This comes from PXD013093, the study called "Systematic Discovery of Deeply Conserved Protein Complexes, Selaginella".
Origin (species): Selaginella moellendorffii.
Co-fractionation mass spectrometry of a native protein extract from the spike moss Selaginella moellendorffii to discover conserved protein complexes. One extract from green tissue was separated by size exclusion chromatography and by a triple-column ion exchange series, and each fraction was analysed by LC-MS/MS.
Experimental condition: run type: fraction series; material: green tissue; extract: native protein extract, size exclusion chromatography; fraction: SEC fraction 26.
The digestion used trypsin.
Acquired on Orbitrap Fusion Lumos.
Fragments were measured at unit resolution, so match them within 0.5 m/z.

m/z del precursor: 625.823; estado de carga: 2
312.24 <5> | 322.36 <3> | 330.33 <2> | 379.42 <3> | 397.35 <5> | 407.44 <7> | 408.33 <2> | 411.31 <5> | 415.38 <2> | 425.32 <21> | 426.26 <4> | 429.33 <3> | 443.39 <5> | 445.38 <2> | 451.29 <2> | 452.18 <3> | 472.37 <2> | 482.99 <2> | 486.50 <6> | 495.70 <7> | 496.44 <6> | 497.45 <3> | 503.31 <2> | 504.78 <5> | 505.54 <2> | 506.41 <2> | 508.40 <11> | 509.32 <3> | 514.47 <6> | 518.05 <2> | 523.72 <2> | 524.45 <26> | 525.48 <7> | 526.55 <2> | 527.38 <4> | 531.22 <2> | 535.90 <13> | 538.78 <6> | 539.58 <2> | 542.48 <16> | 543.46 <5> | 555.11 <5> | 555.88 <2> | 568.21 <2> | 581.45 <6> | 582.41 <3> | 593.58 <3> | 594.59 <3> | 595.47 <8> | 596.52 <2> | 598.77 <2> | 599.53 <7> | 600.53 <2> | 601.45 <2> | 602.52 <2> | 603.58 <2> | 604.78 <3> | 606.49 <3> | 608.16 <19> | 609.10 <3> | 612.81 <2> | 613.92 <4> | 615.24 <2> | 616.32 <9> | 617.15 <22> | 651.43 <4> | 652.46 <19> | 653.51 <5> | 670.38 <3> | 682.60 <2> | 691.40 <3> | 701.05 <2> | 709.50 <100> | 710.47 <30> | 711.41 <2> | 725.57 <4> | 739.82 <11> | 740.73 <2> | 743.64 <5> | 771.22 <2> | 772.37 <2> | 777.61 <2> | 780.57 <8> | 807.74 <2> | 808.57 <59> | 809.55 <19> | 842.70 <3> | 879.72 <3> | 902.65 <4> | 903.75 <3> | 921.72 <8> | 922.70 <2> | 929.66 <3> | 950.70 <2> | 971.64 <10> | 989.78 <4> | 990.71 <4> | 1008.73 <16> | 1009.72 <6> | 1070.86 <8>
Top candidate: ELSIVGGSGEFR (more likely than not); alternatively EISIVGGSGEFR (less likely)
The sequence fits with Ile and with Leu.
Neutral mass: 1249.631 Da
Assignments (first sequence): b3-H2O = 312.24, y2 = 322.36, b3 = 330.33, a4 = 415.38, b4-H2O = 425.32, b4-H2O isotope = 426.26, b4 = 443.39, y3 = 451.29, y4 = 508.40, y4 isotope = 509.32, a5 = 514.47, b5-H2O = 524.45, b5-H2O isotope = 525.48, b5 = 542.48, b5 isotope = 543.46, b6-H2O = 581.45, b6-H2O isotope = 582.41, y5 = 595.47, y5 isotope = 596.52, b6 = 599.53, b6 isotope = 600.53, p-H2O++ = 617.15, y6 = 652.46, y6 isotope = 653.51, y7 = 709.50, y7 isotope = 710.47, b8-H2O = 725.57, b8 = 743.64, y8 = 808.57, y8 isotope = 809.55, y9 = 921.72, y9 isotope = 922.70, b10 = 929.66, y10 = 1008.73, y10 isotope = 1009.72